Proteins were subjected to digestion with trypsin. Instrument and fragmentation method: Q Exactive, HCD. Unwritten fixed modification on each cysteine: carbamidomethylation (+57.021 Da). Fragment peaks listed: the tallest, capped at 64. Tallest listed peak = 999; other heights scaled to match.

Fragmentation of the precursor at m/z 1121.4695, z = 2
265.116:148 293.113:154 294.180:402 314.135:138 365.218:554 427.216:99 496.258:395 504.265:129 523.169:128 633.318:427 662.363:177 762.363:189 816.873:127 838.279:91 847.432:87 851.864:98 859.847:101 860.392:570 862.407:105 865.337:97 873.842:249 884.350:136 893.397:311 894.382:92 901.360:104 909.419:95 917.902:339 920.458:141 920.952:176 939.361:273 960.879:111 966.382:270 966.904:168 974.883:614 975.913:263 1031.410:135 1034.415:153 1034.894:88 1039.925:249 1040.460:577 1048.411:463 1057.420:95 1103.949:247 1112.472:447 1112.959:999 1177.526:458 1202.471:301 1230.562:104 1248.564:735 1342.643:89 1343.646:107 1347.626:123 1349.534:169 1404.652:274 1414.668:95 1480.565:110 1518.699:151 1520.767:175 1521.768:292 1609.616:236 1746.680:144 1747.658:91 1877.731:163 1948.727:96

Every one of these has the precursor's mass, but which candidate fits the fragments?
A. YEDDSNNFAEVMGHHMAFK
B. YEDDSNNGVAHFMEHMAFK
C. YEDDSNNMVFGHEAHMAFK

Candidate B, YEDDSNNGVAHFMEHMAFK.

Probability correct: 0.99
Explained peaks: 1112.959 = p-NH3++, 1248.564 = y10+, 974.883 = b17++, 1040.460 = y8+, 860.392 = y15++, 365.218 = y3+, 1048.411 = b18++, 1177.526 = y9+, 1112.472 = p-H2O++, 633.318 = y5+, 294.180 = y2+, 496.258 = y4+, 917.902 = y16++, 893.397 = y7+, 1202.471 = b11+, 1404.652 = y12+, 939.361 = b16++, 1039.925 = y18++, 873.842 = b15++, 1609.616 = b14+, 762.363 = y6+, 1349.534 = b12+, 966.904 = y17-NH3++, 1877.731 = b16+, 293.113 = b2+, 1518.699 = y13+, 265.116 = a2+, 1746.680 = b15+, 1031.410 = y18-NH3++, 523.169 = b4+, 816.873 = y14++, 1347.626 = y11+, 1480.565 = b13+, 1230.562 = y10-H2O+, 851.864 = y15-NH3++, 865.337 = b15-NH3++, 838.279 = b7+